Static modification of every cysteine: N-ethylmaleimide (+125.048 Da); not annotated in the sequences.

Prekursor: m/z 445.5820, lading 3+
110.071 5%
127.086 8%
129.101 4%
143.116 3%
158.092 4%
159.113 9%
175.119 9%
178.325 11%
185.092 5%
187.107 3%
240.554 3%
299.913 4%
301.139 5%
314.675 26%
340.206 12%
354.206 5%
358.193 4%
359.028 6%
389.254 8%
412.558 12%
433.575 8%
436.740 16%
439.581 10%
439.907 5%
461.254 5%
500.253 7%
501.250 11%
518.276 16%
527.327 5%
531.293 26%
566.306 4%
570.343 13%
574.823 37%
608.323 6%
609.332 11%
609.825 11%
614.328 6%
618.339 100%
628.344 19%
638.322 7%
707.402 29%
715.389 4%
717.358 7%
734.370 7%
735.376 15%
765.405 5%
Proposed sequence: VSLNRHPSTAPR
Posterior probability: 99%
Formula: C56H95N21O17
Calculated monoisotopic mass: 1333.7215 Da
Error: +2.0 ppm
Cleavages seen: 8 of 11
Precursor neutral mass: 1333.724 Da
Order taken from the database: S8-P11
Fragment ions: 110.071 = immonium H; 158.092 = y1-NH3+; 159.113 = a2+; 175.119 = y1+; 185.092 = int PS; 187.107 = b2+; 314.675 = y6++; 354.206 = b6++; 412.558 = y11+++; 439.581 = prec-H2O+++; 439.907 = prec-NH3+++; 461.254 = y8++; 518.276 = y9++; 531.293 = y5+; 566.306 = y10-NH3++; 570.343 = b5+; 574.823 = y10++; 609.332 = y11-H2O++; 609.825 = y11-NH3++; 618.339 = y11++; 628.344 = y6+; 707.402 = b6+; 765.405 = y7+

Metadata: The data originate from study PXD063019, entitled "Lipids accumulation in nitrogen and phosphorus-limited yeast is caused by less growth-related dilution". Organisms in this study: Yarrowia lipolytica and Rhodotorula toruloides. Sample conditions: strain: IFO0880; material: cells; method: label-free data-dependent acquisition, Orbitrap Fusion Lumos. For digestion, trypsin was used. Note that fragmentation was by HCD.